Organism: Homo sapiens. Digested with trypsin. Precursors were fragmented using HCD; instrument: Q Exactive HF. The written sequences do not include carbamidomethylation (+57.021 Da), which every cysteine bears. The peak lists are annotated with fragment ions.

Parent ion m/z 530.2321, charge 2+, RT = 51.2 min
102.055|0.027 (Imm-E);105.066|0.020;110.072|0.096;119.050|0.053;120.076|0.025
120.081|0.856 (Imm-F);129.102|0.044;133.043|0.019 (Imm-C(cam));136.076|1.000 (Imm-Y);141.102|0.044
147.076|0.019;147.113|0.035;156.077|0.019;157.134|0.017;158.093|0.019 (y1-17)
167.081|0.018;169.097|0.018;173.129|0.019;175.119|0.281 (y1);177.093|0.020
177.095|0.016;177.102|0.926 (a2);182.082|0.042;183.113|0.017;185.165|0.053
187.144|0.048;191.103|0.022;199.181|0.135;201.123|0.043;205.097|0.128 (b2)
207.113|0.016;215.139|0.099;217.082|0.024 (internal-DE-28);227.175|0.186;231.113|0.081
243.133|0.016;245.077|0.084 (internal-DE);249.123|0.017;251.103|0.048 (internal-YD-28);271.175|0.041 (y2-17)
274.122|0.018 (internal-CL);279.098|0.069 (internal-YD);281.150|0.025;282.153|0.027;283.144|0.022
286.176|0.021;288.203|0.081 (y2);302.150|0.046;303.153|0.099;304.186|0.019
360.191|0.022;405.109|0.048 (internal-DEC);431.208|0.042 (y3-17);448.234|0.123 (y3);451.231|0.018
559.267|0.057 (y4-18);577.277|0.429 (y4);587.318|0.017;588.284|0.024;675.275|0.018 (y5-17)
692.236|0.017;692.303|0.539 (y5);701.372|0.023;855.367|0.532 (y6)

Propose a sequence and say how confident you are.
GFYDECLR, confident

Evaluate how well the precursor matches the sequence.
By calculation the m/z is 530.2318, which means an error of +0.5 ppm.